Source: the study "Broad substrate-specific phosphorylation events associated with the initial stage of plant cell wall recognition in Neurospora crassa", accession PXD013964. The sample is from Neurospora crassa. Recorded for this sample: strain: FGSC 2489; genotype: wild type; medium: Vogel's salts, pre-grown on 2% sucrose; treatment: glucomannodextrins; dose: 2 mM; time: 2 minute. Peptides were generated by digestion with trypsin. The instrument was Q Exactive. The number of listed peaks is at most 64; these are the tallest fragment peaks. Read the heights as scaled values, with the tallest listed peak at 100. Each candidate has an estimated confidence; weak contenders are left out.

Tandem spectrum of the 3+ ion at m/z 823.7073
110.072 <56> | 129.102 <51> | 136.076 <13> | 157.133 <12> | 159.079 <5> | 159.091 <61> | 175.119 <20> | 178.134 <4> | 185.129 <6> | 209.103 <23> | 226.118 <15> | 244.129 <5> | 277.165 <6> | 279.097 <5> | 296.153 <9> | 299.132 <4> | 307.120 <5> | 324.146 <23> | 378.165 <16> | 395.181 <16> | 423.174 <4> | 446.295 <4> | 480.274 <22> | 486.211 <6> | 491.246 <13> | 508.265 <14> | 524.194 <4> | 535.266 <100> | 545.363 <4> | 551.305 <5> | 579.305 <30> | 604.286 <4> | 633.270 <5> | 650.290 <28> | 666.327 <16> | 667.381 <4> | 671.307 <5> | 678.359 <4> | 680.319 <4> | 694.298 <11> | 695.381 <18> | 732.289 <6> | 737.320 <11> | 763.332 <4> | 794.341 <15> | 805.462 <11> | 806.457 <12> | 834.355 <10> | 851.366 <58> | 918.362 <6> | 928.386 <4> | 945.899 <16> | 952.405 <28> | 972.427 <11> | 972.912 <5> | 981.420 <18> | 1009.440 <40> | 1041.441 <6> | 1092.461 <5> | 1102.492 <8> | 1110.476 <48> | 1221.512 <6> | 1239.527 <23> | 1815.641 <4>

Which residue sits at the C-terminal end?
That is arginine (R).

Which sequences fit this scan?
LAWHASGTYDKETGTGGSN(deam)GATMR - very strong

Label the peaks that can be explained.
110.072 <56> imm H | 129.102 <51> ? | 136.076 <13> imm Y | 157.133 <12> a2 | 159.079 <5> ? | 159.091 <61> imm W | 175.119 <20> y1 | 178.134 <4> ? | 185.129 <6> b2 | 209.103 <23> internal HA | 226.118 <15> ? | 244.129 <5> internal DK | 277.165 <6> ? | 279.097 <5> internal YD | 296.153 <9> ? | 299.132 <4> ? | 307.120 <5> ? | 324.146 <23> internal WH | 378.165 <16> ? | 395.181 <16> internal AWH | 423.174 <4> ? | 446.295 <4> ? | 480.274 <22> a4 | 486.211 <6> ? | 491.246 <13> ? | 508.265 <14> b4 | 524.194 <4> ? | 535.266 <100> y5 | 545.363 <4> ? | 551.305 <5> a5 | 579.305 <30> b5 | 604.286 <4> ? | 633.270 <5> y6-NH3 | 650.290 <28> y6 | 666.327 <16> b6 | 667.381 <4> ? | 671.307 <5> b12-H2O++ | 678.359 <4> ? | 680.319 <4> b12++ | 694.298 <11> ? | 695.381 <18> ? | 732.289 <6> ? | 737.320 <11> y7 | 763.332 <4> ? | 794.341 <15> y8 | 805.462 <11> ? | 806.457 <12> ? | 834.355 <10> y9-NH3 | 851.366 <58> y9 | 918.362 <6> ? | 928.386 <4> ? | 945.899 <16> y19++ | 952.405 <28> y10 | 972.427 <11> y20-H2O++ | 972.912 <5> y20-NH3++ | 981.420 <18> y20++ | 1009.440 <40> y11 | 1041.441 <6> y21-NH3++ | 1092.461 <5> y12-H2O | 1102.492 <8> b10 | 1110.476 <48> y12 | 1221.512 <6> y13-H2O | 1239.527 <23> y13 | 1815.641 <4> ?

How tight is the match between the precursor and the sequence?
The error is -1.0 ppm relative to the theoretical m/z of 823.7082.

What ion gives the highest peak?
That peak, m/z 535.266, is y5: the last 5 residues (GATMR), charge 1+.

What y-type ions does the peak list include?
y1, y5, y6, y7, y8, y9, y10, y11, y12, y13, y19 and y20.

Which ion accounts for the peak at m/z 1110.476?
m/z 1110.476 is y12: the last 12 residues (TGTGGSNGATMR), charge 1+.